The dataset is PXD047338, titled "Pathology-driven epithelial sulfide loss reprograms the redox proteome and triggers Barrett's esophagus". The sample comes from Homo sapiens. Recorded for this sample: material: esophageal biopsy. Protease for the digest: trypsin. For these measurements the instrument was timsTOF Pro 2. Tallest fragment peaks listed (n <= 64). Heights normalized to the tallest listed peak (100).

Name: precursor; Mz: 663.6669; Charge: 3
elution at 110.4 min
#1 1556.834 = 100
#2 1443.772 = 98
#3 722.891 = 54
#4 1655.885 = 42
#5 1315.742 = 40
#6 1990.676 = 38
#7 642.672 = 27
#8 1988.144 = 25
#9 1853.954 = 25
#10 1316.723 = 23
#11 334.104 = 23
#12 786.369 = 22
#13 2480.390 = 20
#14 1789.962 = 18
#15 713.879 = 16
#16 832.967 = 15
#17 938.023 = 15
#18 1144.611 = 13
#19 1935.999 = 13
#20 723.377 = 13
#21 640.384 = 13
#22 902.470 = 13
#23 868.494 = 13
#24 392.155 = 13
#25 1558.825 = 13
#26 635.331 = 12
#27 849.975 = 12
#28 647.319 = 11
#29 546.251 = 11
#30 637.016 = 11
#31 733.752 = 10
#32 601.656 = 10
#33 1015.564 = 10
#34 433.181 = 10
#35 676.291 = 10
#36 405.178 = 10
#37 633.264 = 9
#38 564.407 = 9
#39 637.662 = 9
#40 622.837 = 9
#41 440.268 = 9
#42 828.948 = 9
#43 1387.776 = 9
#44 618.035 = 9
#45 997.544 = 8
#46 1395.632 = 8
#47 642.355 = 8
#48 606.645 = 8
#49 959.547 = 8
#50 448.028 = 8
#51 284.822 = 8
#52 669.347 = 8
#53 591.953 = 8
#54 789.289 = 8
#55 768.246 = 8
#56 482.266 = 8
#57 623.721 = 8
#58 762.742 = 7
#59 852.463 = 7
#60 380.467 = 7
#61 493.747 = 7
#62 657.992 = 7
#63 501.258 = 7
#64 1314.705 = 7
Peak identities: 440.268 y3, 640.384 y5, 868.494 y7, 997.544 y8, 1144.611 y9, 1314.705 y11, 1443.772 y12, 1556.834 y13, 1655.885 y14, 334.104 b3, 433.181 b4, 546.251 b5, 713.879 y12-17(2+), 1853.954 y16-64, 405.178 a4, 657.992 parent-17(3+)
Best candidate: ADM[Oxidation]VIEAVFEDLSLKHR, probability 99%
Intensity explained: 39%
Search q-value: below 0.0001
Organism: Homo sapiens
Measured neutral mass: 1987.979 Da